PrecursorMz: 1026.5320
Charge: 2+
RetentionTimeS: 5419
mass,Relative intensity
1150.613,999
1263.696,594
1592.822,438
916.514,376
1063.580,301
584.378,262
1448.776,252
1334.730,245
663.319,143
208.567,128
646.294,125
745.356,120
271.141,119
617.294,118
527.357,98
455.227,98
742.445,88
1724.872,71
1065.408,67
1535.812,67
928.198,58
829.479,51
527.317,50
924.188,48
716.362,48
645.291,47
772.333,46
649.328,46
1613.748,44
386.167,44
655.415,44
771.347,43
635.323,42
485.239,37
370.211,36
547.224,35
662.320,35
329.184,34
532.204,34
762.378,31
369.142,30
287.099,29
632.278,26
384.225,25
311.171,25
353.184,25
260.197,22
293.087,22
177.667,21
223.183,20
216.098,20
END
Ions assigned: y2+ at 260.197, y5+ at 527.357, y6+ at 584.378, y7+ at 655.415, y8+ at 742.445, y9+ at 829.479, y10+ at 916.514, y11+ at 1063.580, y12+ at 1150.613, y13+ at 1263.696, y14+ at 1334.730, y15+ at 1448.776, y16+ at 1535.812, y17+ at 1592.822, b4+ at 329.184, b4-H2O+ at 311.171, b9-H2O+ at 771.347, b9-NH3+ at 772.333, int(GGT) at 216.098
Peptide matches:
1. LGGTMGSNALSFSSSAGPGLLK (very likely, 90%)
Modified residues: none | Share of listed intensity explained: 69% | Cleavages seen: 15 of 21 | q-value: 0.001 | From protein: Keratin, type II cytoskeletal 7 (KRT7, P08729) | Residues: 432-453 | Measured neutral mass: 2051.049 Da

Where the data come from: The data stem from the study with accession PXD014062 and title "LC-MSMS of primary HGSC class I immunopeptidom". The sample was prepared from Homo sapiens. Sample details: material: ovarian tumor tissue; clinical group: high-grade serous ovarian carcinoma; extract: MHC class I immunoprecipitated peptides (W6/32). No protease digestion was performed before the peptides were measured. The mass spectrometer was Q Exactive HF.